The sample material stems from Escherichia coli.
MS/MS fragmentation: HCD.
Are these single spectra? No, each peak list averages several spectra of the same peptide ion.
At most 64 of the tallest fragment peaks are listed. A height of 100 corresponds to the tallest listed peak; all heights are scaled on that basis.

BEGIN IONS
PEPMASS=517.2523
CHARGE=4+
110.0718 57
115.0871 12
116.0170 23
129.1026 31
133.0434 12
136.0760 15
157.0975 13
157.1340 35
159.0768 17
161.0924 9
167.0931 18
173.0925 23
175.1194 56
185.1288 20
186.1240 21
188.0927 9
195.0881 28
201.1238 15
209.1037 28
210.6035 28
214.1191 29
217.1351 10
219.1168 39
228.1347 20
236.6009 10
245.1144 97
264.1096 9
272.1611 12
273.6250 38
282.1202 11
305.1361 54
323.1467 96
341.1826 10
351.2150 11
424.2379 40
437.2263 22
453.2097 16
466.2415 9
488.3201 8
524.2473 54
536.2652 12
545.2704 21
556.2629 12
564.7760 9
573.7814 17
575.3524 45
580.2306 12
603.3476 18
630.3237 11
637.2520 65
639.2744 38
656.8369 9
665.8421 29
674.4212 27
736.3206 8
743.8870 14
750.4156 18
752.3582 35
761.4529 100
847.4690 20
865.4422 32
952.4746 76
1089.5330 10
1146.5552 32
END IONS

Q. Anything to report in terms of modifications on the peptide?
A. Yes (carbamidomethylation on C5).

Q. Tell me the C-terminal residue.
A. That is arginine (R).

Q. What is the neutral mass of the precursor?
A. 2064.980 Da, from (m/z − 1.00728) × 4.

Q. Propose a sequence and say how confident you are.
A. HANPC[Carbamidomethyl]GVAIGHSILDAYDR
Assignment confidence: 0.99

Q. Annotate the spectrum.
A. y1 175.1194; y3 453.2097; y4 524.2473; y5 639.2744; y6 752.3582; y7 865.4422; y8 952.4746; y9 1089.5330; y9^2 545.2704; y10 1146.5552; y10^2 573.7814; y11^2 630.3237; y12^2 665.8421; y14^2 743.8870; b2 209.1037; b3 323.1467; b4^2 210.6035; b5 580.2306; b6 637.2520; b7 736.3206; y9-H2O^2 536.2652; y10-H2O^2 564.7760; y12-H2O^2 656.8369; b3-H2O 305.1361; internal-GV-CO 129.1026; internal-GV 157.0975; internal-AI-CO 157.1340; internal-GH-CO 167.0931; internal-AI 185.1288; internal-GH 195.0881; internal-SI 201.1238; internal-GVA 228.1347; internal-GHS-H2O 264.1096; internal-GHS 282.1202; immonium H 110.0718; immonium C(cam) 133.0434; immonium Y 136.0760

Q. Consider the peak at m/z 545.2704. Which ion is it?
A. The ion y9^2 accounts for m/z 545.2704: the last 9 residues (HSILDAYDR), charge 2+.